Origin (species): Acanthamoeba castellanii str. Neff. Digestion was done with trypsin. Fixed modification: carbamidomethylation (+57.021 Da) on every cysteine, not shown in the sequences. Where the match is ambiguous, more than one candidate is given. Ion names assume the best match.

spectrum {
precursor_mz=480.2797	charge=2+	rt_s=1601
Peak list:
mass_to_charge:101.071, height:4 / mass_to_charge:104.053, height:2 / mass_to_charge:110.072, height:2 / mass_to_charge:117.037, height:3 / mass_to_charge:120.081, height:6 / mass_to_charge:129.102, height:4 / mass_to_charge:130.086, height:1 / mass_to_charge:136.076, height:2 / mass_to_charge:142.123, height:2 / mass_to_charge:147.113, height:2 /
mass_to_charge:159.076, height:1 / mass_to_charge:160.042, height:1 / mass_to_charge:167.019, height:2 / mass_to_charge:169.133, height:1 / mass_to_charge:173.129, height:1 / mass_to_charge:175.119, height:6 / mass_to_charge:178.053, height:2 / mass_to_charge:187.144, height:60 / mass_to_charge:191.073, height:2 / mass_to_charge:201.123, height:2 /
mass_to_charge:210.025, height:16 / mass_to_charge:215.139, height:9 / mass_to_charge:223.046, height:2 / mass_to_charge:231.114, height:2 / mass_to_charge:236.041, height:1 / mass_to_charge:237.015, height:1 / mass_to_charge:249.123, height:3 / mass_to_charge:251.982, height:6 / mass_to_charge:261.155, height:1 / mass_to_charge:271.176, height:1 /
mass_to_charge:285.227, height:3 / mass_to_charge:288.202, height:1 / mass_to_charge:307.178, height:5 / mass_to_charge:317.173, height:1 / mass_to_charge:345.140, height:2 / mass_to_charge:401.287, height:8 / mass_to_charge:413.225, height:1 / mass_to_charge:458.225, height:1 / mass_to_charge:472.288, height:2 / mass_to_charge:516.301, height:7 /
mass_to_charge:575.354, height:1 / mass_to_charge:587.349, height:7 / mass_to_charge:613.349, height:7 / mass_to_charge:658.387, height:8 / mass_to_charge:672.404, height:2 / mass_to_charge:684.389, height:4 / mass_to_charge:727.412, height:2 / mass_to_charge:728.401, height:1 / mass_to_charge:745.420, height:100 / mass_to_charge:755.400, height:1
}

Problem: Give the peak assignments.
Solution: 175.119 y1 | 288.202 y2 | 401.287 y3 | 587.349 y5 | 658.387 y6 | 745.420 y7 | 215.139 b2 | 271.176 y2-NH3 | 727.412 y7-H2O | 187.144 a2 | 159.076 SA internal | 173.129 IS-CO internal | 201.123 IS internal | 345.140 SAAD internal

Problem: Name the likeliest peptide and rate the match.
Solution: TISAADILR (confident, 99%)

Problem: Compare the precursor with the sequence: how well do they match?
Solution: Theoretical m/z = 480.2796, thus error = +0.1 ppm.